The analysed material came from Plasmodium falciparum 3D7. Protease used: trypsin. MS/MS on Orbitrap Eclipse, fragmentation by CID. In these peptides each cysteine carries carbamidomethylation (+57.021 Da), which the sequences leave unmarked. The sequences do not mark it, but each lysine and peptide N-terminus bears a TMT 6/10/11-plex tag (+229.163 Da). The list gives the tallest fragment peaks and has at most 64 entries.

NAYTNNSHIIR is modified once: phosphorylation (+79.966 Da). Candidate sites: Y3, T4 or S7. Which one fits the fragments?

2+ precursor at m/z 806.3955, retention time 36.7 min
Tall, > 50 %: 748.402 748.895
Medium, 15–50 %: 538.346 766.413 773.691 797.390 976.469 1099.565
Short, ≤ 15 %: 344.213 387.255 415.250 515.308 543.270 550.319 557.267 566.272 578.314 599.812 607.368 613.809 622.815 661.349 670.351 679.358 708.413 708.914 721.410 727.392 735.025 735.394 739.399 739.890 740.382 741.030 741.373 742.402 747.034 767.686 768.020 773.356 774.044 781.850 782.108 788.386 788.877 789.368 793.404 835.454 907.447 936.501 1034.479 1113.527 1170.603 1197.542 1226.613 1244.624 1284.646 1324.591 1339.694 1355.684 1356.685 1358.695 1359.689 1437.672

The observation of b4 at 679.358, b5 at 793.404 and b6 at 907.447 is consistent with S7 and inconsistent with T4. What is seen for b3 at 578.314, b4 at 679.358 and b6 at 907.447 fits S7 and does not fit Y3. NAYTNNS[+79.9663]HIIR, with S7 as the site.

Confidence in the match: 99%
Matched peaks: 344.213 (b1); 387.255 (a2); 415.250 (b2); 538.346 (y4); 550.319 (a3); 557.267 (b8-H3PO4^2); 578.314 (b3); 607.368 (y5-H3PO4); 613.809 (b9-H3PO4^2); 661.349 (b4-H2O); 670.351 (b10-H3PO4^2); 679.358 (b4); 721.410 (y6-H3PO4); 793.404 (b5); 797.390 (parent-H2O^2); 835.454 (y7-H3PO4); 907.447 (b6); 936.501 (y8-H3PO4); 976.469 (b7-H3PO4); 1034.479 (y8); 1099.565 (y9-H3PO4); 1113.527 (b8-H3PO4); 1170.603 (y10-H3PO4); 1197.542 (y9); 1226.613 (b9-H3PO4); 1324.591 (b9); 1339.694 (b10-H3PO4); 1437.672 (b10)